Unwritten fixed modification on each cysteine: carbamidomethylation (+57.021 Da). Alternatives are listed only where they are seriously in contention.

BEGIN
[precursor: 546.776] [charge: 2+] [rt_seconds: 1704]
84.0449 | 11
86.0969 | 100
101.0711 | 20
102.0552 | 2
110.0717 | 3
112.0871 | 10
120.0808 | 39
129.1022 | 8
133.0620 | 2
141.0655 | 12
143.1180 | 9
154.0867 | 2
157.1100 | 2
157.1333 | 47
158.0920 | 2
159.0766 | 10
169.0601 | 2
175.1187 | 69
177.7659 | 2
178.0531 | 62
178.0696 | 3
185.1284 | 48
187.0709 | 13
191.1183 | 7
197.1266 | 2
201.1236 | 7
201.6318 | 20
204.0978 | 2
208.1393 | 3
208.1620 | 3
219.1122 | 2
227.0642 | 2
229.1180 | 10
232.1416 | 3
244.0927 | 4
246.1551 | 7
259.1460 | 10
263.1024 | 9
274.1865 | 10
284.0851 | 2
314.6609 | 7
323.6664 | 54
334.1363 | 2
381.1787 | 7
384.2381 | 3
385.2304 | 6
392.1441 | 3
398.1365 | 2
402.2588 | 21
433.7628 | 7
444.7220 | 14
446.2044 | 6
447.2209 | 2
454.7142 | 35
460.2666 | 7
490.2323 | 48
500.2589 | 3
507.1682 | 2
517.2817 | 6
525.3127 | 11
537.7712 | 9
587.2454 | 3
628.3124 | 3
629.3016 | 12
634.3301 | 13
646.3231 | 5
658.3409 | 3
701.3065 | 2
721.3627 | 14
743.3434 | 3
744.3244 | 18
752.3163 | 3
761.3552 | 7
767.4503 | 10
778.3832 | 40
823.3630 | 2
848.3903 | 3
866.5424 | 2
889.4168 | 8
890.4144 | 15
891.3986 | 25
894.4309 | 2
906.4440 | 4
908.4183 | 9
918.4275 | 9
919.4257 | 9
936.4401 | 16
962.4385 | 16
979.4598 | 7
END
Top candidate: IAFDEDARR
P(correct): 80%
Alternative assignments: IAFDEDRAR [20%]
The peaks leave doubt about the order of one residue pair.
Observed mass: 1091.537 Da
Assignments (top candidate):
175.1187  y1
402.2588  y3
517.2817  y4
259.1460  y4²⁺
646.3231  y5
323.6664  y5²⁺
761.3552  y6
381.1787  y6²⁺
908.4183  y7
454.7142  y7²⁺
979.4598  y8
490.2323  y8²⁺
185.1284  b2
447.2209  b4
918.4275  b8
157.1100  y1-H2O
158.0920  y1-NH3
385.2304  y3-NH3
500.2589  y4-NH3
628.3124  y5-H2O
629.3016  y5-NH3
314.6609  y5-H2O²⁺
743.3434  y6-H2O
890.4144  y7-H2O
891.3986  y7-NH3
446.2044  y7-NH3²⁺
962.4385  y8-NH3
744.3244  b7-H2O
157.1333  a2
537.7712  precursor-H2O²⁺
159.0766  internal DA-CO
187.0709  internal DA
191.1183  internal AF-CO
219.1122  internal AF
263.1024  internal FD
334.1363  internal AFD
392.1441  internal FDE
507.1682  internal FDED
84.0449  imm E-H2O
86.0969  imm L/I
102.0552  imm E
112.0871  imm R-NH3
120.0808  imm F
919.4257  b8 13C

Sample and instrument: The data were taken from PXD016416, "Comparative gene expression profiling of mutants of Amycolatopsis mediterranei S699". In terms of species, the sample is from Amycolatopsis mediterranei S699. Sample details: material: cells. Enzyme used for proteolysis: trypsin. Which instrument? Q Exactive.